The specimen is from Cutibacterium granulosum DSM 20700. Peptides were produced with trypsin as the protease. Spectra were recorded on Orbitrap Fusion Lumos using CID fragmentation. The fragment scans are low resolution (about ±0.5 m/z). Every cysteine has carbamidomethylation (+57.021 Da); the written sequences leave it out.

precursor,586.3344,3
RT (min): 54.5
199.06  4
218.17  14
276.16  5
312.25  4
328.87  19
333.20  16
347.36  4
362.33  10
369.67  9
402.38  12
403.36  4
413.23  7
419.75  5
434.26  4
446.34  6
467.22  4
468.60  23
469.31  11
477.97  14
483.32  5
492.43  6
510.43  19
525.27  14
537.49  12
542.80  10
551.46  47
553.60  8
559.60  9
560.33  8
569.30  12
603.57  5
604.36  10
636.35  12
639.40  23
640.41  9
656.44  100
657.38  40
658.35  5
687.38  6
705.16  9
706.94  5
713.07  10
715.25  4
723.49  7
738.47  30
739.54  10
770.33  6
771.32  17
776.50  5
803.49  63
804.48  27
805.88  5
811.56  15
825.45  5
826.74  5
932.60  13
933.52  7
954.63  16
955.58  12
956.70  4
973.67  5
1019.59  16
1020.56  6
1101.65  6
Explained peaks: 218.17 -> y2, 333.20 -> y3, 446.34 -> y4, 656.44 -> y6, 328.87 -> y6++, 803.49 -> y7, 402.38 -> y7++, 932.60 -> y8, 1019.59 -> y9, 510.43 -> y9++, 639.40 -> b6, 738.47 -> b7, 369.67 -> b7++, 825.45 -> b8, 413.23 -> b8++, 954.63 -> b9, 477.97 -> b9++, 1101.65 -> b10, 551.46 -> b10++, 713.07 -> b13++, 640.41 -> b6 iso1, 657.38 -> y6 iso1, 739.54 -> b7 iso1, 804.48 -> y7 iso1, 933.52 -> y8 iso1, 1020.56 -> y9 iso1
Best candidate: KQPITAVSEFPLLDAK
Est. probability: 99%
PTMs: none
Formula: C81H133N19O24
Precursor mass error: +2.4 ppm
Explained intensity: 64%
Observed mass: 1755.981 Da